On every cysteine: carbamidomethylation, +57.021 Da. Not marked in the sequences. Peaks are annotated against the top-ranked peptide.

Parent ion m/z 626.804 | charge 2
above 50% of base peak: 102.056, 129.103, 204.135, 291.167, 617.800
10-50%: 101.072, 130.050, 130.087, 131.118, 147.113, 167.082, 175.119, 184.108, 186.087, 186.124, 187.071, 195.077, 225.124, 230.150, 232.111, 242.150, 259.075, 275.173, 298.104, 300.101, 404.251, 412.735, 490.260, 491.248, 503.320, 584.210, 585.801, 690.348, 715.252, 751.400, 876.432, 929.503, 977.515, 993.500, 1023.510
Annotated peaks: a1 at 101.072, y1-18 at 129.103, y1-17 at 130.087, y1 at 147.113, y2-18 at 186.124, y2 at 204.135, a2 at 232.111, y3 at 291.167, b3-17 at 300.101, y4 at 404.251, y5 at 503.320, parent-18^2 at 617.800, y7 at 751.400, y10-64 at 929.503, y10 at 993.500
Candidate: QMGGQTM[Oxidation]VLSGK
Estimated confidence: 98%
PTMs: oxidation on M7 | Elemental formula: C50H89N15O18S2 | Matched intensity: 49% | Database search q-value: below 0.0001 | Taxon: Paracoccus denitrificans | Precursor neutral mass: 1251.593 Da | Order not fixed by the main ion series: Q1-M2, G3-Q5, T6-M7

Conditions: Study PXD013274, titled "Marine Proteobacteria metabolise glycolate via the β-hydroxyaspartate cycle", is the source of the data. The sample was taken from Paracoccus denitrificans PD1222. The study asks how marine Proteobacteria assimilate glyoxylate derived from glycolate, and proposes the β-hydroxyaspartate cycle. The proteome of Paracoccus denitrificans grown on glycolate was compared with growth on succinate, with four replicate cultures per carbon source. Experimental condition: strain: PD1222; material: cells; time: mid-exponential phase; extract: SDS lysate, tryptic peptides (SP3). Enzyme: trypsin. Note that the instrument was Q Exactive.